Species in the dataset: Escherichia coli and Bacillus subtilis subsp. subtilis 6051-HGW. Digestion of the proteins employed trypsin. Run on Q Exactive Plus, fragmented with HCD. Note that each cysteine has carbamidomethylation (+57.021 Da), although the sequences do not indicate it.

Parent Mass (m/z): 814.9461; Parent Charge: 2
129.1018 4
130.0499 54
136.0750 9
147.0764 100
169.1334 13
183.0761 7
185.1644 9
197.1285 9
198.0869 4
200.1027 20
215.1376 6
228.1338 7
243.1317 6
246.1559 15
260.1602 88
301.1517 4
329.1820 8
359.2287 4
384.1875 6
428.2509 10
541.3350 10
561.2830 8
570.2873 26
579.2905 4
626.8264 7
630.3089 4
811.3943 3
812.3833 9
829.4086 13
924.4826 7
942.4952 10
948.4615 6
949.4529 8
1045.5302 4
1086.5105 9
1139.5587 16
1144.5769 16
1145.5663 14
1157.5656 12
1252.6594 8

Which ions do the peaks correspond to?
130.05,y1-NH3+
147.08,y1+
183.08,b2-NH3+
197.13,internal-TL-H2O
200.10,b2+
215.14,internal-TL
228.13,internal-NI
243.13,y2-NH3+
260.16,y2+
301.15,b3+
329.18,internal-INT
359.23,y3+
384.19,b4-H2O+
428.25,internal-NTLV
811.39,b8-H2O+
812.38,b8-NH3+
829.41,b8+
924.48,b9-H2O+
942.50,b9+
1139.56,b11-H2O+
1157.57,b11+
1252.66,b12-H2O+

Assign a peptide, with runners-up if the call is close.
AQTTAENIINTLVIQ (0.99)